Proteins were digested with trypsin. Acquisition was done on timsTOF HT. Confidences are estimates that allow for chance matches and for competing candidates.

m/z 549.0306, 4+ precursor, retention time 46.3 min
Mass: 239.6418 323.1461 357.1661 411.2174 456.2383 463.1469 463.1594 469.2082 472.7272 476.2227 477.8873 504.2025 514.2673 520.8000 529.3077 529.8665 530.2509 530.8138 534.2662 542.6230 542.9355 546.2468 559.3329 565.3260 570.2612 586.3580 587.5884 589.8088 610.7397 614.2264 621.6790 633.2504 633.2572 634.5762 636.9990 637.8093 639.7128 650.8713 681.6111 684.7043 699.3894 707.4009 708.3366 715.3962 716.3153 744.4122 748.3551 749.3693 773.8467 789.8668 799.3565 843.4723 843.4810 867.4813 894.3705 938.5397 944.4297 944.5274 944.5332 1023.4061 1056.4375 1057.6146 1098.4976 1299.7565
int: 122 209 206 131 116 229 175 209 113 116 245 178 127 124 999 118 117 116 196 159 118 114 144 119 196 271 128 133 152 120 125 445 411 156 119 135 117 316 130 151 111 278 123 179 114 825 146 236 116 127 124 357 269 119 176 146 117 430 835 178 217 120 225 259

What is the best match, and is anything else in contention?
M(+15.99)AEDLGFNEIITVGQHFKK
Assignment confidence: 99%
Close rivals: none

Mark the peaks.
y9(2+) = 529.3077, y8 = 944.5332, y6 = 744.4122, b6 = 633.2572, y12(2+) = 707.4009, y7 = 843.4810, y11 = 1299.7565, b4 = 463.1469, int(GQH) = 323.1461, b9 = 1023.4061, b8 = 894.3705, y4 = 559.3329, y9-17(2+) = 520.8000, y9 = 1057.6146